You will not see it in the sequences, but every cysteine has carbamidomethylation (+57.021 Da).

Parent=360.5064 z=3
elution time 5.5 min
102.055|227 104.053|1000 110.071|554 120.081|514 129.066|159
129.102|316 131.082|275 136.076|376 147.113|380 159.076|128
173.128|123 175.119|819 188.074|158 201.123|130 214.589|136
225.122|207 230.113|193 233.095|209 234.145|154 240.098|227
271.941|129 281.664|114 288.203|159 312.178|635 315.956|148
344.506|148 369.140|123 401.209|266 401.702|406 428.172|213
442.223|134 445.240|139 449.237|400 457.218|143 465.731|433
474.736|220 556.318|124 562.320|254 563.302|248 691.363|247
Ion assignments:
y(1) 175.119
y(2) 312.178
y(3) 449.237
y(3)^2 225.122
y(4) 562.320
y(4)^2 281.664
y(5) 691.363
y(7)^2 474.736
y(6)-H2O^2 401.209
y(6)-NH3^2 401.702
y(7)-H2O^2 465.731
a(2) 233.095
imm(E) 102.055
imm(M) 104.053
imm(H) 110.071
Candidate: MEQELHHR
Confidence in the match: 0.99
Mods: none; Chemical formula: C44H70N16O14S; Monoisotopic mass: 1078.4978 Da; Precursor mass error: -0.4 ppm; Share of listed intensity explained: 55%; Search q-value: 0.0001; Neutral mass: 1078.497 Da; Order taken from the database: E2-Q3

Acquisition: Proteins were proteolysed with trypsin. Run on Orbitrap Exploris 480, fragmented with HCD.